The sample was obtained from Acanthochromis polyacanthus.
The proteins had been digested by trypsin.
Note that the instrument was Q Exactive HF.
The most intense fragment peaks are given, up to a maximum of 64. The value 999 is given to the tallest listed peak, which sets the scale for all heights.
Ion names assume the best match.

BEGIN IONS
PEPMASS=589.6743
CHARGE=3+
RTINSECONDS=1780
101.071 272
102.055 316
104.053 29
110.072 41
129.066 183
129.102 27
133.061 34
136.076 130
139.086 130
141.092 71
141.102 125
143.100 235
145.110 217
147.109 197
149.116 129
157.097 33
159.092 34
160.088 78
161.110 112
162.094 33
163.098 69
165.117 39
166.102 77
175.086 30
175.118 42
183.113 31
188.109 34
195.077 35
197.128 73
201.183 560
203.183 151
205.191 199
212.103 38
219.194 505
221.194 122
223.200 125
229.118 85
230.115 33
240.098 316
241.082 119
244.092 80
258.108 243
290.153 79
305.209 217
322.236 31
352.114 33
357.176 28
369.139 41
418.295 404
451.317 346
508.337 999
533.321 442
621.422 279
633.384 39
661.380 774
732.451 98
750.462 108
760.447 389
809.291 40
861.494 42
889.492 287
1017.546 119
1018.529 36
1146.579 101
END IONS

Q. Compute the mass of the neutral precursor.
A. The neutral mass is 1766.001 Da, from (m/z − 1.00728) × 3.

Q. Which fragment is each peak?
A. Q immonium 101.071 | E immonium 102.055 | int(VE) 229.118 | int(EQ-CO) 230.115 | int(EQ-H2O) 240.098 | int(DQ) 244.092 | int(EQ) 258.108 | cleaved tag 305.209 | int(QVE) 357.176 | b1 418.295 | y1 451.317 | y2 508.337 | b2 533.321 | y3 621.422 | a3 633.384 | b3 661.380 | y4-H2O 732.451 | y4 750.462 | b4 760.447 | y5-NH3 861.494 | b5 889.492 | b6 1017.546 | b7 1146.579

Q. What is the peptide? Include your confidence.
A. [iTRAQ8plex]-LDQVEQELGK[iTRAQ8plex] (confidence 0.99)

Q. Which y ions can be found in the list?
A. y1, y2, y3 and y4.

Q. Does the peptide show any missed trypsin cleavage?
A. No, none.

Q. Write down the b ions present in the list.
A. b1, b2, b3, b4, b5, b6 and b7.